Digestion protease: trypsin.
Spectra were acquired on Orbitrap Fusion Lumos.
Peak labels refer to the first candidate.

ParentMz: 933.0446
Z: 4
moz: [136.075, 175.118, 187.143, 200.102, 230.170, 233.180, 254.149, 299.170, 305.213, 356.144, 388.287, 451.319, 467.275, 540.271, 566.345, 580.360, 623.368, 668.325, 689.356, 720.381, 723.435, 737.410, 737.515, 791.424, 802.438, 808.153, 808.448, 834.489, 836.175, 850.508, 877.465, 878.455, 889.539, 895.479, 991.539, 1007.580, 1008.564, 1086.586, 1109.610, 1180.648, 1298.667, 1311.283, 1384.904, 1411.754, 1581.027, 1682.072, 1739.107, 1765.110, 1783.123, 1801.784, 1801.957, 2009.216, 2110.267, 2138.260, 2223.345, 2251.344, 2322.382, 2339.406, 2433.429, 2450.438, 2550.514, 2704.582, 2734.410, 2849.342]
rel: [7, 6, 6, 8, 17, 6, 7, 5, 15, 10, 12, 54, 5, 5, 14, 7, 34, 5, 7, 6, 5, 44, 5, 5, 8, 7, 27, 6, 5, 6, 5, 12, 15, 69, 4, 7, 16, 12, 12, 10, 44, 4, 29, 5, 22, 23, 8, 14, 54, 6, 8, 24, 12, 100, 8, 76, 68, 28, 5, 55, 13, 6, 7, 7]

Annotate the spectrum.
451.319 y1 | 566.345 y2 | 623.368 y3 | 737.410 y4 | 808.448 y5 | 895.479 y6 | 1008.564 y7 | 1109.610 y8 | 1180.648 y9 | 737.515 b1 | 1384.904 b4 | 1581.027 b6 | 1682.072 b7 | 1783.123 b8 | 2009.216 b10 | 2138.260 b11 | 2251.344 b12 | 2322.382 b13 | 2450.438 b14 | 850.508 b15(3+) | 720.381 y4-17 | 791.424 y5-17 | 877.465 y6-18 | 878.455 y6-17 | 991.539 y7-17 | 1765.110 b8-18 | 2433.429 b14-17 | 2704.582 b17-17 | 2110.267 a11 | 2223.345 a12 | 200.102 int. AQ | 299.170 int. AQV | 356.144 int. PEE | 668.325 int. PEEIAQ | 305.213 cleaved tag

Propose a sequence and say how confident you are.
1) [+304.2071]-K[+304.2071]QSK[+304.2071]PVTTPEEIAQVATISANGDK[+304.2071] (confidence 0.99)

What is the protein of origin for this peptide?
60 kDa heat shock protein, mitochondrial (Hspd1, P63038), residues 157 to 180.

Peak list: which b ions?
b1, b4, b6, b7, b8, b10, b11, b12, b13, b14 and b15.

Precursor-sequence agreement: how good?
The theoretical m/z is 933.0439, which gives an error of +0.7 ppm.

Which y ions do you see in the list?
y1, y2, y3, y4, y5, y6, y7, y8 and y9.